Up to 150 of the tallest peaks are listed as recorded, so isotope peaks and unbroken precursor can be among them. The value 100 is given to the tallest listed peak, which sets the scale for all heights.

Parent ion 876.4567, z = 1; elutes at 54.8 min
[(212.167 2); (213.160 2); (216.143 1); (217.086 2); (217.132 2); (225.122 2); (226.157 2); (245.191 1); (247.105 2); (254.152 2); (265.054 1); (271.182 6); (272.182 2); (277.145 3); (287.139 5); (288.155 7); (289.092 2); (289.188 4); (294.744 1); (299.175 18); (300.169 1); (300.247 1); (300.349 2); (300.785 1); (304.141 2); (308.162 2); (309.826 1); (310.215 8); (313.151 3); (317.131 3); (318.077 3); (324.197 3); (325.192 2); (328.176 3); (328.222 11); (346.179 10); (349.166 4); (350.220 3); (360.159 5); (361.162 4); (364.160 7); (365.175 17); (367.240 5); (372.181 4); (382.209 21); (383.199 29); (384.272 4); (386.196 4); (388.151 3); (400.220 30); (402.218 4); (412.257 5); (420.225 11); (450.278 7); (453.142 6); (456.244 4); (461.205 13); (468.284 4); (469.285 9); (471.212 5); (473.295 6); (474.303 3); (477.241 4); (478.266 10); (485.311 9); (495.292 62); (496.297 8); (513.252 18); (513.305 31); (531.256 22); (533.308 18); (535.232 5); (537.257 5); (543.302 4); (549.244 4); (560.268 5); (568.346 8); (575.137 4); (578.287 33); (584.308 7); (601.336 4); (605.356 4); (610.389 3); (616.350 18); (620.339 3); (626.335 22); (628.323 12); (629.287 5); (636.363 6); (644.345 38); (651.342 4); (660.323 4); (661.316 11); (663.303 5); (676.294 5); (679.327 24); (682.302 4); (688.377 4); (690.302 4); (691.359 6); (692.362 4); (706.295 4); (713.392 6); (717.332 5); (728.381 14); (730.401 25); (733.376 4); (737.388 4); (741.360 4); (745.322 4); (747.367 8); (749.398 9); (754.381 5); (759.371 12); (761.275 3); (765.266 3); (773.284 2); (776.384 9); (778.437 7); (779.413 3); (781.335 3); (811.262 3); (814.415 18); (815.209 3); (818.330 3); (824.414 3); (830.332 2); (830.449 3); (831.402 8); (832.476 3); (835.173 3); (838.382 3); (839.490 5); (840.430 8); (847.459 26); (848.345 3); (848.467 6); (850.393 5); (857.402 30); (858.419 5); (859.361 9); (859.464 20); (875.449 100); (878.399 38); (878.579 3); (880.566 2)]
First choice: GQITLMDV (near certain, 99%)
Chemical formula: C37H65N9O13S
Theoretical neutral mass: 875.4423 Da
Backbone bonds with an ion: 5 of 7
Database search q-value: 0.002
Protein: Ras-specific guanine nucleotide-releasing factor RalGPS2 (RALGPS2, Q86X27)
Organism: Homo sapiens
Order not fixed by the main ion series: G1-I3
Assigned peaks:
495.29 b5-H2O
644.35 b6
578.29 y5
513.31 b5
400.22 b4
383.20 b4-NH3
626.34 b6-H2O
382.21 b4-H2O
299.18 b3
616.35 a6
461.21 int(TLMD)
759.37 b7
328.22 int(ITL)
346.18 int(TLM)
485.31 a5
310.22 int(ITL-H2O)
496.30 b5-H2O isotope
364.16 y3
271.18 a3
560.27 y5-H2O
360.16 int(LMD)
741.36 b7-H2O
477.24 y4
272.18 a3 isotope

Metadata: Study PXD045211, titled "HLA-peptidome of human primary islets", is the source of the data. The sample is from Homo sapiens. The sample: material: pancreatic islets; clinical group: non-diabetic donor; treatment: none (untreated); extract: HLA class I-bound peptides (W6/32 immunoprecipitation). The workflow contained no protease digestion step. The experiment used timsTOF SCP as its mass spectrometer.